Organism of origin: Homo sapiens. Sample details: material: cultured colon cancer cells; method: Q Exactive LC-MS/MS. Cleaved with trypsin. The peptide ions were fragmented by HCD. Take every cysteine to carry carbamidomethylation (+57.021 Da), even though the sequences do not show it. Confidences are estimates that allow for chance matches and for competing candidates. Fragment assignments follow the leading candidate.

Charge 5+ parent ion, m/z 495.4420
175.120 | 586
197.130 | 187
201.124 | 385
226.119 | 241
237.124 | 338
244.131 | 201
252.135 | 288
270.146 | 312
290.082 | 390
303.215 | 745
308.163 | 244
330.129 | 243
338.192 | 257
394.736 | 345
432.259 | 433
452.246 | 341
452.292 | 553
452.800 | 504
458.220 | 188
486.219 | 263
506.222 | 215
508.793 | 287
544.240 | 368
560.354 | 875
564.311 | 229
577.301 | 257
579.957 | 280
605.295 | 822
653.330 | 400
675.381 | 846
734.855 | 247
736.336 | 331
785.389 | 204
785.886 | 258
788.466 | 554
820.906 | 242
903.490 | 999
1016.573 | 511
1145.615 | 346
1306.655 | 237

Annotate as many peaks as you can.
m/z 175.120: y1+
m/z 303.215: y2+
m/z 432.259: y3+
m/z 560.354: y4+
m/z 675.381: y5+
m/z 338.192: y5++
m/z 788.466: y6+
m/z 394.736: y6++
m/z 903.490: y7+
m/z 452.246: y7++
m/z 1016.573: y8+
m/z 508.793: y8++
m/z 1145.615: y9+
m/z 653.330: y10++
m/z 734.855: y11++
m/z 785.389: y12++
m/z 820.906: y13++
m/z 579.957: y14+++
m/z 506.222: b4+
m/z 605.295: b5+
m/z 736.336: b6+
m/z 564.311: y9-H2O++
m/z 577.301: a5+
m/z 244.131: int KD
m/z 252.135: int PAT-H2O
m/z 270.146: int PAT
m/z 290.082: int CE
m/z 330.129: int DDV
m/z 785.886: y12++ M+1

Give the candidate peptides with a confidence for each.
{"FKDDVMPATYCEIDLDKEKR": 0.99}

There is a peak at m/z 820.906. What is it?
You are looking at y13++ at m/z 820.906, which corresponds to the last 13 residues (ATYCEIDLDKEKR), charge 2+.